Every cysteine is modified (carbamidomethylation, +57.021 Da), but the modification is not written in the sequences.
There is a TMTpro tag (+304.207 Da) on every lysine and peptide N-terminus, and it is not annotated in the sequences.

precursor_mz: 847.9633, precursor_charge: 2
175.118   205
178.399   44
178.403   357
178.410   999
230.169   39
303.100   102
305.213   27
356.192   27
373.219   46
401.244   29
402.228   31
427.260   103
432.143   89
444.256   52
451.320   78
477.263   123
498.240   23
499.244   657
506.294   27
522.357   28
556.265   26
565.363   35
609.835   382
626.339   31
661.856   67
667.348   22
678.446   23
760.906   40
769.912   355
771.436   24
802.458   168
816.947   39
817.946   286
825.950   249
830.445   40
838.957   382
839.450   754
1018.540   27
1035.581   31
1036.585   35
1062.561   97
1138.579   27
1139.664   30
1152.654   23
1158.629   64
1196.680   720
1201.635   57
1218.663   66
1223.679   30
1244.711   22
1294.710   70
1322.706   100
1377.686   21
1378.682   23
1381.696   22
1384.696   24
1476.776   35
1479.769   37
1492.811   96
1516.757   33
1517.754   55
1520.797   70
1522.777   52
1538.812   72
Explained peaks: 175.12 (y1); 373.22 (y3); 444.26 (y4); 1139.66 (y10); 1196.68 (y11); 667.35 (y12(2+)); 499.24 (b2); 556.27 (b3); 1138.58 (b8); 1322.71 (b10); 1520.80 (b12); 356.19 (y3-17); 1294.71 (a10); 1492.81 (a12); 838.96 (precursor-18(2+)); 839.45 (precursor-17(2+)); 305.21 (intact tag)
Peptide call: GDGPICLVLAPTR with a sodium ion in place of a proton (+21.982 Da) (unlocalised) (good)

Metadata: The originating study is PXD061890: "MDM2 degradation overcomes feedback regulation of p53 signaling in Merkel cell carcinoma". The sample is from Homo sapiens. Proteins were proteolysed with trypsin. The spectra come from Orbitrap Fusion Lumos, and fragmentation was by HCD.